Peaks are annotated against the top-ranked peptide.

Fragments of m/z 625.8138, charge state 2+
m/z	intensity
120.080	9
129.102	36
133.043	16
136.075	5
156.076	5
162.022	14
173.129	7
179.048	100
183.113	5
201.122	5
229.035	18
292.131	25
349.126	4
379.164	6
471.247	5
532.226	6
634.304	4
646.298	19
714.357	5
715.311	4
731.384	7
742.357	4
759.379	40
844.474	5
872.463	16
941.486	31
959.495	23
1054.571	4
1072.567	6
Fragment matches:
y1 +C[+57.0215]	179.048
y2 +I	292.131
y3 +S	379.164
b6	646.298
b7 +L	759.379
b8 +L	872.463
b9 +S	959.495
b7-NH3	742.357
b9-H2O	941.486
b9-H2O 2+	471.247
b10-H2O	1054.571
a7	731.384
a8	844.474
internal LS-CO	173.129
internal LS-H2O	183.113
internal LS	201.122
C(cam) immonium	133.043
Best match: KVC[+57.0215]GSNLLSIC[+57.0215] (confidence 0.99)
Modified residues: carbamidomethylation on C3 and carbamidomethylation on C11
Mass error: -2.3 ppm
Share of listed intensity explained: 73%
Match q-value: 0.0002
Source protein: Myelin proteolipid protein (PLP1, P60201)
Residues: 218-228
Organism: Homo sapiens
Observed mass: 1249.613 Da
Order not shown by the fragments: K1-N6

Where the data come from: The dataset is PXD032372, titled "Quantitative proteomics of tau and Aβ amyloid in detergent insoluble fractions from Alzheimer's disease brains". Sample source (organism): Homo sapiens. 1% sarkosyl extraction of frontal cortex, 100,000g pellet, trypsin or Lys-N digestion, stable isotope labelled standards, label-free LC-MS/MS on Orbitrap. Experimental condition: material: frontal cortex; clinical group: Alzheimer's disease. Digest: Lys-N. The instrument in this experiment was Orbitrap Eclipse; ions were fragmented by HCD.